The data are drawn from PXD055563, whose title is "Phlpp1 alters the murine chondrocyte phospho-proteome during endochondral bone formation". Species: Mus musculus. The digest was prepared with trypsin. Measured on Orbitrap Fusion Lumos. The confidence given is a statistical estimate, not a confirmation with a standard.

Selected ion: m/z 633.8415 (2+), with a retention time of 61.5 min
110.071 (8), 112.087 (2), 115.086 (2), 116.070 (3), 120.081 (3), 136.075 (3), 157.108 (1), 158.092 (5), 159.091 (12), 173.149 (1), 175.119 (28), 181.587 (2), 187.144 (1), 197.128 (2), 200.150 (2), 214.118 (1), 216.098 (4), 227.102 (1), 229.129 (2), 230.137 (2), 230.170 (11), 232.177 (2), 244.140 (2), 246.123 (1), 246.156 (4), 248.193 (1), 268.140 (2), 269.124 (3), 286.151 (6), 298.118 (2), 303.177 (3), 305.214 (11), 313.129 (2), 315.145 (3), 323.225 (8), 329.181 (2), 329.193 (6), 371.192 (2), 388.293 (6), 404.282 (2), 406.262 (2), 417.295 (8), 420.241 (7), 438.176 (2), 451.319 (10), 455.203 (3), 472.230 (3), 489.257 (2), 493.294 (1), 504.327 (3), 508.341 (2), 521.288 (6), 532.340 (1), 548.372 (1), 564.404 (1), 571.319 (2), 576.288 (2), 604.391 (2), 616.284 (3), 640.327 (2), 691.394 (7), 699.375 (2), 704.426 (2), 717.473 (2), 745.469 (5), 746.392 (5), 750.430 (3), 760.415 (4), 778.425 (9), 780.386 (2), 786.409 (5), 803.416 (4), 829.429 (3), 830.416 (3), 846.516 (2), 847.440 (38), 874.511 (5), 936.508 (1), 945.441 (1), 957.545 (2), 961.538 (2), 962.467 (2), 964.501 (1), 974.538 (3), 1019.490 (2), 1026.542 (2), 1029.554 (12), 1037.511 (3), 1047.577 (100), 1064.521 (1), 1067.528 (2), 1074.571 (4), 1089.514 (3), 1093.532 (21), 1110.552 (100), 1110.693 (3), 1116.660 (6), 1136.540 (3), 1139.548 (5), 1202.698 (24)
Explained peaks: 175.119 = y1+ +R, 303.177 = y2+ +Q, 489.257 = y3+ +W, 576.288 = y4+ +S, 746.392 = y6+ +LG, 847.440 = y7+ +T, 420.241 = b1+ +[+304.2071]-D, 521.288 = b2+ +T, 691.394 = b4+ +LG, 778.425 = b5+ +S, 964.501 = b6+ +W, 157.108 = y1-H2O+, 158.092 = y1-NH3+, 286.151 = y2-NH3+, 472.230 = y3-NH3+, 616.284 = y5-NH3+, 829.429 = y7-H2O+, 830.416 = y7-NH3+, 760.415 = b5-H2O+, 493.294 = a2+, 750.430 = a5+, 936.508 = a6+, 112.087 = imm R-NH3, 159.091 = imm W, 305.214 = cleaved tag
Peptide: [+304.2071]-DTLGSWQR
How sure: very strong, 99%
Elemental formula: C49[13C]7H88N14[15N]2O17
Theoretical neutral mass: 1265.6689 Da
Mass error: -0.3 ppm
Explained intensity: 26%
From protein: Bifunctional polynucleotide phosphatase/kinase (Pnkp, Q9JLV6)
Species: Mus musculus
Residues whose order the peaks leave open: L3-G4